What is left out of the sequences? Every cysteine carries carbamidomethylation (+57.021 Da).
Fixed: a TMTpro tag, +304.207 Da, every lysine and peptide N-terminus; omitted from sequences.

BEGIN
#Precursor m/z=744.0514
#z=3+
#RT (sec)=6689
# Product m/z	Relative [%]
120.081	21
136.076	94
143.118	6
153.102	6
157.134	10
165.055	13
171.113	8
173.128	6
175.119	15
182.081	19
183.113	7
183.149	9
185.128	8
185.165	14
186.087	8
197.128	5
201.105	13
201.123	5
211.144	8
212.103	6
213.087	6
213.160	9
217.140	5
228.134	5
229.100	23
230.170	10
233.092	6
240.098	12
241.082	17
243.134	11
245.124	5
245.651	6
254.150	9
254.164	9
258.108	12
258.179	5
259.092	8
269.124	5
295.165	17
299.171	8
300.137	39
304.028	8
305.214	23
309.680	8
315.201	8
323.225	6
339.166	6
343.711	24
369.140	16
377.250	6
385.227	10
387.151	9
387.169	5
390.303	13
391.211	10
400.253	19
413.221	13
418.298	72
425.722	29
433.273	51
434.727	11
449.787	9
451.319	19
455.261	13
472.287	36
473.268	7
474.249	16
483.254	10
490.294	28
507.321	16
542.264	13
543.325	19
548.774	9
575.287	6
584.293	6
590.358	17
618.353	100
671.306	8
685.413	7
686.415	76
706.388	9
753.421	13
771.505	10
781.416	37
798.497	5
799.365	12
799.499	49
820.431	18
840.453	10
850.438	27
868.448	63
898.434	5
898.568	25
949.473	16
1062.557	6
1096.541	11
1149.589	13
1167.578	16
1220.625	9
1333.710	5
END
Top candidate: QGQYSPMAIEEQVAVIY
Confidence: 99%
Alternatives: none found
PTMs: only the fixed ones; Formula: C94[13C]7H157N21[15N]2O31S; Calculated mass: 2229.1312 Da; Measured neutral mass: 2229.132 Da; Termini: one end was not made by the enzyme; Order taken from the database: P6-M7, I9-V15
Marked peaks:
ion	m/z
imm(Y)	136.076
y1	182.081
y2	295.165
int(QVA)	299.171
int(PMA)	300.137
tag ion	305.214
int(EEQ-18)	369.140
int(EEQ)	387.151
int(SPMA)	387.169
int(PMAI)	413.221
b1	433.273
b2-18	472.287
b2-17	473.268
b2	490.294
int(PMAIE)	542.264
a3	590.358
b3	618.353
int(PMAIEE)	671.306
a4	753.421
b4	781.416
a5	840.453
b5-18	850.438
b5	868.448
b7	1096.541
b8	1167.578

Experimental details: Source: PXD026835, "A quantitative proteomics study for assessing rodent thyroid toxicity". The specimen is from Rattus norvegicus. Recorded for this sample: strain: Wistar (RjHan:WI), male; material: liver; fraction: 1. The sample was digested using trypsin. Instrument = Q Exactive HF; fragmentation = HCD.